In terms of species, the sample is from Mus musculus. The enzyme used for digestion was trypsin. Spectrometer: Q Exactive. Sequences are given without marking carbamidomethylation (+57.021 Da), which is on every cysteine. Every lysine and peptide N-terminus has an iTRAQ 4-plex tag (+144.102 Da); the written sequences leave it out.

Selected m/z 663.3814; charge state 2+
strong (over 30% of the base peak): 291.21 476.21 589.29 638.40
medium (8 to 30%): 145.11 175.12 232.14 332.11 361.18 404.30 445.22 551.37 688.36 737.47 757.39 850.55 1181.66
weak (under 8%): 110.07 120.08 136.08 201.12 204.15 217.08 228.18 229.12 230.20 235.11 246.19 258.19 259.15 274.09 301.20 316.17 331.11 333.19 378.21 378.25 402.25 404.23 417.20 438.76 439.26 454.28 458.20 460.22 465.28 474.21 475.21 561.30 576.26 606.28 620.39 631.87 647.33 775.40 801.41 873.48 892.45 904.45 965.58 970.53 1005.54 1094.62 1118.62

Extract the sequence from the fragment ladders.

The precursor, m/z 663.3814 with charge state 2+, has neutral mass 1324.748 Da.

y series | from C-terminus | start H2O + H+ (19.018):
y1 291.21: +272.19 = K(+144.10)
y2 404.30: +113.09 = L/I
y3 551.37: +147.07 = F
y4 638.40: +87.03 = S
y5 737.47: +99.07 = V
y6 850.55: +113.08 = L/I
y7 965.58: +115.03 = D
y8 1094.62: +129.04 = E
Remainder from the last y ion to MH+: 231.14 = S with the terminal +144.10

b-ion ladder, read starting at the N-terminus, from a single proton (1.007):
b1 232.14: +231.13 = S with the terminal +144.10
b2 361.18: +129.04 = E
b3 476.21: +115.03 = D
b4 589.29: +113.08 = L/I
b5 688.36: +99.07 = V
b6 775.40: +87.04 = S
From the end of the b ladder to the whole peptide (MH+, less water): 532.34 = an unresolved gap

With a calculated mass of 1324.748 Da, SEDIVSFIK is the matched peptide. These steps cannot tell L from I.

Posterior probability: 99%
Peaks accounted for: [(476.21, "b3"), (291.21, "y1"), (638.40, "y4"), (589.29, "b4"), (404.30, "y2"), (737.47, "y5"), (145.11, "whole tag"), (551.37, "y3"), (688.36, "b5"), (757.39, "b6-18"), (232.14, "b1"), (850.55, "y6"), (361.18, "b2"), (120.08, "imm(F)"), (775.40, "b6"), (204.15, "a1"), (965.58, "y7"), (904.45, "b7-18"), (333.19, "a2"), (561.30, "a4"), (1094.62, "y8"), (620.39, "y4-18"), (201.12, "int. DI-28"), (458.20, "b3-18"), (229.12, "int. DI"), (235.11, "int. SF")]